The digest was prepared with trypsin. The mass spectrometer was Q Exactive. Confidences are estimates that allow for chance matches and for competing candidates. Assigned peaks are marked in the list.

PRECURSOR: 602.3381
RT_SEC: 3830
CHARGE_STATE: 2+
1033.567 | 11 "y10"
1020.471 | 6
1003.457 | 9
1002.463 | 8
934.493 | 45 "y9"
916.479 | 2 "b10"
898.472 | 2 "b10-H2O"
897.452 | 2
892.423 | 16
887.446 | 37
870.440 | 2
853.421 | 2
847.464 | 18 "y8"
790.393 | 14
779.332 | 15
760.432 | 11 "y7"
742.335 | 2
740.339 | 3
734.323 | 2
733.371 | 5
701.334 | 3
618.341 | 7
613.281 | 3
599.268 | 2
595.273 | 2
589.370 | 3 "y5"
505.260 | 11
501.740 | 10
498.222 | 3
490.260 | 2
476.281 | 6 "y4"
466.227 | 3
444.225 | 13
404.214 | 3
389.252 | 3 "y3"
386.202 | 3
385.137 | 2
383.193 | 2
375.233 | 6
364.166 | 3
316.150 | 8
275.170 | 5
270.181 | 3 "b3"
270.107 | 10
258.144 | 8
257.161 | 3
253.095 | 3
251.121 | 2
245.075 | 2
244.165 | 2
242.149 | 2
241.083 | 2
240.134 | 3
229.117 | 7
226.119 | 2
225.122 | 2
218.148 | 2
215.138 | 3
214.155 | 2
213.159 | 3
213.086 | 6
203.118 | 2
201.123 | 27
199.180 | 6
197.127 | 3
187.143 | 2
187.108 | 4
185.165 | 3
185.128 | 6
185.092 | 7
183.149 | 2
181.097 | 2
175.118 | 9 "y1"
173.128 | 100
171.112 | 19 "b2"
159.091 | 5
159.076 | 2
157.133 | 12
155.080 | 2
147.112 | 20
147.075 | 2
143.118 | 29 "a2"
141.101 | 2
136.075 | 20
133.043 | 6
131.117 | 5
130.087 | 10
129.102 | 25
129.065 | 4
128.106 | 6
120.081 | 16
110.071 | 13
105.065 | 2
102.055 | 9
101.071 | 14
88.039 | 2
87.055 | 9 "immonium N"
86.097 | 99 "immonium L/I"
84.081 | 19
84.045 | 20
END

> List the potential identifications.
GIVSSGNLSTLR (secure)

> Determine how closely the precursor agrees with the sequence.
By calculation the m/z is 602.3382, which means an error of -0.2 ppm.